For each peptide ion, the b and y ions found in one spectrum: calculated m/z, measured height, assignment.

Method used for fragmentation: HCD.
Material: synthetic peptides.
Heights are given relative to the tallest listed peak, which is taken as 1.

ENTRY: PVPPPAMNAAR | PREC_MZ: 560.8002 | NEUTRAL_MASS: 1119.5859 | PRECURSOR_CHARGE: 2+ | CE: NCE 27
Product m/z|Height|Annotation
175.119|0.01|y1
197.128|0.05|b2
294.181|0.01|b3
365.687|0.06|y7++
391.234|0.01|b4
414.213|0.19|y8++
431.236|0.01|y4
462.740|1.00|y9++
512.274|0.01|y10++
562.277|0.01|y5
633.314|0.01|y6
730.366|0.08|y7
827.419|0.06|y8
924.472|0.10|y9
$$$$

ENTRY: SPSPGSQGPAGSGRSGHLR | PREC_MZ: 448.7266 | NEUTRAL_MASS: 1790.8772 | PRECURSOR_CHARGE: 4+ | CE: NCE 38
Product m/z|Height|Annotation
175.119|0.40|y1
185.092|0.27|b2
272.124|0.09|b3
288.203|0.05|y2
290.495|0.01|y8+++
365.532|0.10|y11+++
369.177|0.01|b4
391.723|0.04|y7++
425.262|0.01|y3
426.198|0.13|b5
435.239|0.09|y8++
456.236|0.01|y14+++
463.749|0.69|y9++
475.243|0.01|y15+++
482.283|0.07|y4
499.268|1.00|y10++
513.230|0.08|b6
547.794|0.51|y11++
569.315|0.15|y5
576.305|0.42|y12++
683.850|0.05|y14++
698.310|0.06|b8
712.361|0.12|y15++
$$$$

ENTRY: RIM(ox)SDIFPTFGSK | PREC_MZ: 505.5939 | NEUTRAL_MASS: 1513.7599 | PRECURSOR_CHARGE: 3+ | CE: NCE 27
Product m/z|Height|Annotation
147.113|0.02|y1
209.118|0.01|b3++
291.166|0.02|y3
310.147|0.07|b5++
318.671|0.24|y6++
392.205|0.11|y7++
417.228|0.06|b3
438.235|0.09|y4
504.260|0.01|b4
506.261|0.57|y9++
539.282|0.11|y5
619.287|0.49|b5
636.335|1.00|y6
732.371|0.81|b6
783.404|0.18|y7
879.439|0.13|b7
896.488|0.04|y8
$$$$

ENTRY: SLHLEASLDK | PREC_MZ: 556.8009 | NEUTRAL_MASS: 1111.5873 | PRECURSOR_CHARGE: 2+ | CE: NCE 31
Product m/z|Height|Annotation
147.113|0.13|y1
201.123|0.03|b2
262.140|0.13|y2
338.182|0.30|b3
369.693|0.01|b7++
375.224|0.03|y3
426.235|0.01|b8++
451.266|0.07|b4
456.743|1.00|y8++
462.256|0.04|y4
483.748|0.01|b9++
513.285|0.05|y9++
533.293|0.08|y5
580.309|0.05|b5
651.346|0.06|b6
662.336|0.20|y6
738.378|0.04|b7
775.420|0.32|y7
851.462|0.01|b8
912.479|0.13|y8
966.489|0.03|b9
$$$$

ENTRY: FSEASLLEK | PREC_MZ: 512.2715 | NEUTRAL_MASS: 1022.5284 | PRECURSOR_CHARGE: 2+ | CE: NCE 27
Product m/z|Height|Annotation
147.113|0.26|y1
235.108|0.67|b2
276.155|0.10|y2
364.150|0.06|b3
389.239|0.13|y3
589.356|0.27|y5
660.393|0.49|y6
789.435|1.00|y7
876.467|0.88|y8
$$$$

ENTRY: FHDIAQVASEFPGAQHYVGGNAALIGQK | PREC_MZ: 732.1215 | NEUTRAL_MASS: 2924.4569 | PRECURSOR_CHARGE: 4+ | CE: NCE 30
Product m/z|Height|Annotation
147.113|0.05|y1
275.171|0.03|y2
285.135|0.06|b2
292.645|0.02|b5++
315.203|0.01|y6++
332.193|0.17|y3
356.674|0.12|b6++
400.162|0.06|b3
406.208|0.17|b7++
441.727|0.09|b8++
445.277|0.10|y4
485.243|0.05|b9++
513.246|0.08|b4
549.764|0.02|b10++
558.361|0.06|y5
560.965|0.18|y17+++
584.283|0.13|b5
609.988|0.02|y18+++
629.398|0.05|y6
664.359|0.04|y13++
712.341|0.40|b6
763.907|0.02|y15++
792.418|0.09|y16++
811.410|0.23|b7
840.944|1.00|y17++
871.500|0.02|y9
882.447|0.12|b8
884.438|0.02|b26+++
914.479|0.20|y18++
928.521|0.14|y10
969.479|0.04|b9
979.000|0.05|y19++
1022.516|0.21|y20++
1027.589|0.08|y11
1058.035|0.08|y21++
1098.521|0.09|b10
1190.653|0.05|y12
1245.590|0.05|b11
1327.712|0.04|y13
$$$$

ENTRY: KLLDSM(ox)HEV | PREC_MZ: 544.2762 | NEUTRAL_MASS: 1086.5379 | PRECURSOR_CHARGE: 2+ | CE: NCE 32
Product m/z|Height|Annotation
118.086|0.10|y1
242.186|0.30|b2
247.129|0.10|y2
355.270|0.16|b3
384.188|0.41|y3
421.215|0.70|b7++
470.297|0.18|b4
485.737|0.64|b8++
618.255|0.30|y5
704.365|0.21|b6
733.282|0.50|y6
841.424|0.33|b7
846.366|1.00|y7
959.450|0.44|y8
$$$$

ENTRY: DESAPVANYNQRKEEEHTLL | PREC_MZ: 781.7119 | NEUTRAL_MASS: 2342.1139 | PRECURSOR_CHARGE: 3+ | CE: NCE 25
Product m/z|Height|Annotation
245.077|0.30|b2
245.186|0.02|y2
332.109|0.19|b3
403.146|0.06|b4
483.293|0.02|y4
500.199|0.01|b5
599.267|0.01|b6
698.863|0.01|y11++
737.358|0.01|b13++
780.394|0.01|y12++
837.416|0.05|y13++
872.934|0.12|y14++
922.469|0.06|y15++
970.995|1.00|y16++
1006.513|0.10|y17++
1050.029|0.21|y18++
$$$$

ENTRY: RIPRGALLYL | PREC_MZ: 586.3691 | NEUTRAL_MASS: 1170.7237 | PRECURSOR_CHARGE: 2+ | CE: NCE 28
Product m/z|Height|Annotation
132.102|0.57|y1
270.192|0.10|b2
295.165|0.61|y2
326.206|0.07|b6++
382.748|0.09|b7++
439.290|0.50|b8++
520.822|1.00|b9++
523.346|0.16|b4
902.546|0.47|y8
1015.630|0.36|y9
$$$$

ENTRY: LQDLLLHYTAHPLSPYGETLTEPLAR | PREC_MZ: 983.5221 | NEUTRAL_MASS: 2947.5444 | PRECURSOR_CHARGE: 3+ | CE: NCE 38
Product m/z|Height|Annotation
175.119|0.35|y1
242.150|0.86|b2
246.156|0.05|y2
357.177|1.00|b3
359.240|0.02|y3
456.293|0.88|y4
470.261|0.34|b4
583.345|0.13|b5
585.336|0.11|y5
653.351|0.11|b11++
673.851|0.04|y12++
686.383|0.23|y6
696.429|0.04|b6
717.367|0.03|y13++
758.420|0.02|b13++
799.467|0.14|y7
822.436|0.03|y15++
833.488|0.15|b7
900.515|0.32|y8
996.551|0.09|b8
1029.557|0.09|y9
1086.579|0.35|y10
1097.599|0.08|b9
1168.636|0.16|b10
1183.611|0.03|y21++
1249.642|0.18|y11
1305.695|0.11|b11
1346.695|0.64|y12
1433.727|0.32|y13
1546.811|0.08|y14
1643.864|0.34|y15
1780.923|0.03|y16
$$$$

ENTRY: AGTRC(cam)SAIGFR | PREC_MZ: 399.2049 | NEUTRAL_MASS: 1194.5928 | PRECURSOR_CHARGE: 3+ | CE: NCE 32
Product m/z|Height|Annotation
129.066|0.05|b2
161.597|0.01|y2++
175.119|0.30|y1
246.650|0.02|y4++
273.626|0.01|b5++
317.142|0.02|b6++
322.187|0.07|y2
352.661|0.01|b7++
379.209|1.00|y3
386.215|0.04|b4
483.751|0.04|y8++
492.293|0.54|y4
534.274|0.19|y9++
546.245|0.03|b5
562.785|0.52|y10++
633.277|0.18|b6
650.362|0.05|y6
704.314|0.30|b7
810.393|0.05|y7
$$$$